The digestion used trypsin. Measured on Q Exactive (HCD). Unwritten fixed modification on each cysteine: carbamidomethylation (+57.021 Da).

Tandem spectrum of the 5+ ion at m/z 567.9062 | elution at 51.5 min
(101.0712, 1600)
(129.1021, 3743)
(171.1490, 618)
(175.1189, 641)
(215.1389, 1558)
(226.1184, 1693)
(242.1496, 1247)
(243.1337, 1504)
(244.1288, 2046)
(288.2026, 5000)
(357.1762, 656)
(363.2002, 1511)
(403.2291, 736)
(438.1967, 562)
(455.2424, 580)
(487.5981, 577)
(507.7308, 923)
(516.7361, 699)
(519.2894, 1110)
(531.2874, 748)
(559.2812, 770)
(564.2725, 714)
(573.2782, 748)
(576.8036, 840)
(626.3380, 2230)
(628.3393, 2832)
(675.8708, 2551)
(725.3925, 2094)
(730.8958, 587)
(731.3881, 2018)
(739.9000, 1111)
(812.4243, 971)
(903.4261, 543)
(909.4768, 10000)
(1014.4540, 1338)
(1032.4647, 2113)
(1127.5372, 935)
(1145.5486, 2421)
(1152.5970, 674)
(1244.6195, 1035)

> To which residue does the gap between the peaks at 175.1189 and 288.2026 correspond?
A residue mass of 113.0841, that of leucine or isoleucine (L/I), matches the observed gap of 113.0837.

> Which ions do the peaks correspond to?
175.1189: y1 | 288.2026: y2 | 403.2291: y3 | 531.2874: y4 | 628.3393: y5 | 725.3925: y6 | 363.2002: y6++ | 812.4243: y7 | 909.4768: y8 | 455.2424: y8++ | 519.2894: y9++ | 1152.5970: y10 | 576.8036: y10++ | 626.3380: y11++ | 675.8708: y12++ | 739.9000: y13++ | 243.1337: b2 | 357.1762: b3 | 1032.4647: b9 | 516.7361: b9++ | 1145.5486: b10 | 573.2782: b10++ | 1244.6195: b11 | 730.8958: y13-H2O++ | 731.3881: y13-NH3++ | 1014.4540: b9-H2O | 507.7308: b9-H2O++ | 1127.5372: b10-H2O | 564.2725: b10-H2O++ | 215.1389: a2 | 226.1184: int(PQ) | 242.1496: int(LQ) | 244.1288: int(DK) | 438.1967: int(PPQD) | 101.0712: imm(Q)

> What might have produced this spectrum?
IENMEDKATLVLQVVDKPSPPQDLR
Confidence: high
Other possibilities: nothing close

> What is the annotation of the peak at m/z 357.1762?
That peak, m/z 357.1762, is b3: the first 3 residues (IEN), charge 1+.

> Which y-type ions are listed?
y1, y2, y3, y4, y5, y6, y7, y8, y9, y10, y11, y12 and y13.

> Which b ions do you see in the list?
b2, b3, b9, b10 and b11.

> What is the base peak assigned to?
That's y8 at m/z 909.4768, in other words the last 8 residues (PSPPQDLR), charge 1+.